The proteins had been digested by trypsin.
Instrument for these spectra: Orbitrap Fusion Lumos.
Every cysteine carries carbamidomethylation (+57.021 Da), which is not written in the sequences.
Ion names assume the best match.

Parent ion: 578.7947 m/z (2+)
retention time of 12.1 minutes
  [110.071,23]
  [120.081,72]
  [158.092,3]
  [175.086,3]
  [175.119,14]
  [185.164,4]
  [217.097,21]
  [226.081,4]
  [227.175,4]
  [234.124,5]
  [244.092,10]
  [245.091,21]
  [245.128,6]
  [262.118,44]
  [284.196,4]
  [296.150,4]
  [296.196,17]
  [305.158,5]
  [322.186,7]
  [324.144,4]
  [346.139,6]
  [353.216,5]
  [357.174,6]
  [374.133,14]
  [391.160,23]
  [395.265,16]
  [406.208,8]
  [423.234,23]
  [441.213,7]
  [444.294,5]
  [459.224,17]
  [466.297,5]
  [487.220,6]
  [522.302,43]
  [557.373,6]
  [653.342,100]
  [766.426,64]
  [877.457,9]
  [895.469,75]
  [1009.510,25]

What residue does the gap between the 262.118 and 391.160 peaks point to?
The gap comes to 129.042. The residue that fits is glutamate (E), residue mass 129.043.

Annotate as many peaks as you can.
y1: 175.119
y2: 322.186
y3: 423.234
y4: 522.302
y5: 653.342
y6: 766.426
y7: 895.469
y8: 1009.510
b2: 262.118
b3: 391.160
y1-17: 158.092
y2-17: 305.158
y3-17: 406.208
y7-18: 877.457
b2-17: 245.091
b3-17: 374.133
b4-17: 487.220
a2: 234.124
internal-NE-18: 226.081
internal-NE: 244.092
internal-NEL: 357.174
imm F: 120.081

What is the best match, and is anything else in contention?
1. FNELMVTFR (0.99)

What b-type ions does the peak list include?
b2 and b3.